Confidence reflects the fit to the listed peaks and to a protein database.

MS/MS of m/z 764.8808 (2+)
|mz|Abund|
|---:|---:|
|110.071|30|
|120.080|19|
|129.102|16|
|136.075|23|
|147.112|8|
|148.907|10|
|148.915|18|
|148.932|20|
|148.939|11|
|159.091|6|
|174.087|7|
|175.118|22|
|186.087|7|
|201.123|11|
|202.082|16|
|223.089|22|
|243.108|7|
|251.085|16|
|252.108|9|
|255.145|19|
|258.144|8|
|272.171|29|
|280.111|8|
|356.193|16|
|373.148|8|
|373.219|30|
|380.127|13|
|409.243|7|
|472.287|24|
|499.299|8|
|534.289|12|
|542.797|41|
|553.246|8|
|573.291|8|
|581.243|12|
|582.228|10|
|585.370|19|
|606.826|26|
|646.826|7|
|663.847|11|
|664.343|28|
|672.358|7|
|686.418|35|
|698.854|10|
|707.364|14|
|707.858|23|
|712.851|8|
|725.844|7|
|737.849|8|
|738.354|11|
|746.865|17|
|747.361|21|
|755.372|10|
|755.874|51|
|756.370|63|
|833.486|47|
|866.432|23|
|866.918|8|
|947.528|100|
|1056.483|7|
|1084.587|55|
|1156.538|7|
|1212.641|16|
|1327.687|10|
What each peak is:
175.12,y1 +R
272.17,y2 +P
373.22,y3 +T
472.29,y4 +V
585.37,y5 +I
686.42,y6 +T
833.49,y7 +F
947.53,y8 +N
1084.59,y9 +H
542.80,y9(2+)
1212.64,y11 +GA
606.83,y11(2+)
664.34,y12(2+) +N(+0.98)
707.86,y13(2+) +S
202.08,b2 +NS
582.23,b6
1156.54,b11
255.15,y2-17
356.19,y3-17
534.29,y9-17(2+)
698.85,y13-18(2+)
174.09,a2
755.87,p-18(2+)
756.37,p-17(2+)
201.12,int. VT
252.11,int. HN
110.07,H immonium
120.08,F immonium
Sequence: NSN(+0.98)GAHNFTIVTPR (very likely, 95%); alternatively NSNGAHNFTIVTPR as its M+1 isotope (long shot, 5%)
Either deamidation, or the instrument picked a heavier isotope.
PTMs: deamidation on N3; Formula: C65H101N21O22; Mass error: +2.6 ppm; Bond coverage: 12 of 13; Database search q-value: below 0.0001; Precursor neutral mass: 1527.747 Da; Residues whose order the peaks leave open: G4-A5

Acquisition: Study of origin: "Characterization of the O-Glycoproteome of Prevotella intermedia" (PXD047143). Organism of origin: Prevotella intermedia ATCC 25611 = DSM 20706. Conditions of this sample: strain: ATCC 25611. Cleavage enzyme: trypsin. The instrument used was Orbitrap Fusion Lumos.